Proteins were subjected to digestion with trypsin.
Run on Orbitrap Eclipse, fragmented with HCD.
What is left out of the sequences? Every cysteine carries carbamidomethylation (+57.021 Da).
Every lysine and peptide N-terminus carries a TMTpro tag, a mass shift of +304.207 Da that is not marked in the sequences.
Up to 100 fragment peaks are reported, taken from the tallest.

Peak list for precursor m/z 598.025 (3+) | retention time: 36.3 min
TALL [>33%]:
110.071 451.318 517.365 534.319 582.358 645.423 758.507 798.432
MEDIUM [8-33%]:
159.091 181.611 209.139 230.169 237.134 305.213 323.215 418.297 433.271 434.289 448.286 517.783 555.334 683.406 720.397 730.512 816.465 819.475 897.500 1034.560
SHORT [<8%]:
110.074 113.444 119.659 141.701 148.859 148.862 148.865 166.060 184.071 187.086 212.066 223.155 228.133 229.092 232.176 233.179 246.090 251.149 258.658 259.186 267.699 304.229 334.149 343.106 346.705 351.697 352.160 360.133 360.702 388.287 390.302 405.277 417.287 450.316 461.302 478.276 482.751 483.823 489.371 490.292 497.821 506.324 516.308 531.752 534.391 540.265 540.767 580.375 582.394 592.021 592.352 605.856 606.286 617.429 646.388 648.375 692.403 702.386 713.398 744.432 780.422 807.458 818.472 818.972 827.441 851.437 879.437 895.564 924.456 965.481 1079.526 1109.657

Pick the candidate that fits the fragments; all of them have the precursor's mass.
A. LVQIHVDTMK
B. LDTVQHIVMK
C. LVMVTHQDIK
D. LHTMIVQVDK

Option: A; peptide: LVQIHVDTMK. A count of matched b and y ions gives 17 for A, 4 for B, 3 for C and 2 for D.

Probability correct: 0.99
Assigned peaks: 645.423: b3, 451.318: y1, 758.507: b4, 110.071: imm H, 582.358: y2, 798.432: y4, 517.365: b2, 418.297: b1, 448.286: b5++, 683.406: y3, 897.500: y5, 555.334: b7++, 305.213: tag ion, 434.289: y1-NH3, 730.512: a4, 1034.560: y6, 209.139: HV-CO internal, 517.783: y6++, 237.134: HV internal, 617.429: a3, 390.302: a1, 352.160: HVD internal, 497.821: b6++, 605.856: b8++, 895.564: b5, 592.352: prec-NH3+++, 780.422: y4-H2O, 223.155: IH-CO internal, 228.133: VQ internal, 251.149: IH internal, 1109.657: b7, 478.276: VQIH internal, 489.371: a2, 592.021: prec-H2O+++